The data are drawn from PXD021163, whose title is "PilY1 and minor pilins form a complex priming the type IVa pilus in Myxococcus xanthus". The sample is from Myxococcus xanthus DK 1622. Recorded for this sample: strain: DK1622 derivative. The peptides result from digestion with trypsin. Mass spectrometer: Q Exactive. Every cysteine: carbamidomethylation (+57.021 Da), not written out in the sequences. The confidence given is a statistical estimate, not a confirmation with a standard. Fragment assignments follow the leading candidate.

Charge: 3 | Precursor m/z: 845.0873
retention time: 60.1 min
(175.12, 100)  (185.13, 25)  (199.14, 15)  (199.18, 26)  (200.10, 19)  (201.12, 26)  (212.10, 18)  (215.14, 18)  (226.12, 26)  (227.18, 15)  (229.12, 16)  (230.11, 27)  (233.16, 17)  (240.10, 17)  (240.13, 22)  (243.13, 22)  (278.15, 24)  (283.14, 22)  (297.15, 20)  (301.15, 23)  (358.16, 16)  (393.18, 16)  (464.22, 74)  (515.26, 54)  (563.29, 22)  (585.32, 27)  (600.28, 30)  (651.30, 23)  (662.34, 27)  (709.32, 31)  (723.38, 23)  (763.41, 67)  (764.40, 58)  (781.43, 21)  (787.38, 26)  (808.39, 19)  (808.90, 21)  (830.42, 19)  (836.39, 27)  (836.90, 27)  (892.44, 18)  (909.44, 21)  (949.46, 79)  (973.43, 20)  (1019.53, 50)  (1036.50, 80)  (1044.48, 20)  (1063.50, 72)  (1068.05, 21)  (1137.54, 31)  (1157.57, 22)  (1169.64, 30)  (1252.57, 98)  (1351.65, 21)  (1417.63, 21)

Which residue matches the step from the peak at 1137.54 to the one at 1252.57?
Peak-to-peak difference 115.03; matches aspartate (D), residue mass 115.03.

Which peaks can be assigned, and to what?
y2 +MK 278.15; y3 +D 393.18; y4 +A 464.22; y5 +V 563.29; y7 +SL 763.41; y8 +E 892.44; y9 +G 949.46; y10 +S 1036.50; y11 +T 1137.54; y12 +D 1252.57; y13 +V 1351.65; b7 781.43; b2-NH3 240.13; b4-H2O(2+) 226.12; b6-NH3 651.30; b7-NH3 764.40; internal AGA 200.10; internal TAG-H2O 212.10; internal TAG 230.11; internal PQA 297.15; internal TAGA 301.15

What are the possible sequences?
- QKDPQAITAGATVDTSGESLVADMK	0.99

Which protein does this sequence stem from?
Membrane protein (MXAN_6594, Q1CY09), residues 474 to 498.

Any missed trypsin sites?
1 missed: after K2.

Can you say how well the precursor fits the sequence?
m/z (calc) = 845.0865; error = +0.9 ppm.

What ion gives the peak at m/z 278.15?
The ion y2 gives the peak at m/z 278.15; it corresponds to the last 2 residues (MK), charge 1+.